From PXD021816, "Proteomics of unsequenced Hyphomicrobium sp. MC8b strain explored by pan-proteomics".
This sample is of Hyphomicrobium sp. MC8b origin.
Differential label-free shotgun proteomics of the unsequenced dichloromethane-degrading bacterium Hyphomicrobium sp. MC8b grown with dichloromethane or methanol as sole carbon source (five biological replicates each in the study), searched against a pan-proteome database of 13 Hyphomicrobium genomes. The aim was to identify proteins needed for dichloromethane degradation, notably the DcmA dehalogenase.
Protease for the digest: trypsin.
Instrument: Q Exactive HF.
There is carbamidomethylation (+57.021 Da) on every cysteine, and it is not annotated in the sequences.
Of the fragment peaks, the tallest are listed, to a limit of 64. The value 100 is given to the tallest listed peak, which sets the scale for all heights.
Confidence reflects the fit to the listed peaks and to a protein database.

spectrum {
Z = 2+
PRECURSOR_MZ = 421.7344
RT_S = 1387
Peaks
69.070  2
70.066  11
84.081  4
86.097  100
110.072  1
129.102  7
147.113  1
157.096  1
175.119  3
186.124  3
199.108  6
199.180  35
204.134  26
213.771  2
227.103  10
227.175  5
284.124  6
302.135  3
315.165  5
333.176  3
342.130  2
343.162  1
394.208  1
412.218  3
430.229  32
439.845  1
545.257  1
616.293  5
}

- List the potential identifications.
  - LIADPEGK: high

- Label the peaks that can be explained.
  [(86.097, "immonium L/I"), (199.180, "a2"), (430.229, "y4"), (204.134, "y2"), (70.066, "immonium P"), (227.103, "int PE"), (129.102, "y1-18"), (284.124, "int ADP"), (199.108, "int PE-28"), (227.175, "b2"), (315.165, "y3-18"), (616.293, "y6"), (84.081, "immonium K-17"), (412.218, "y4-18"), (186.124, "y2-18"), (333.176, "y3"), (342.130, "int DPE"), (147.113, "y1"), (545.257, "y5")]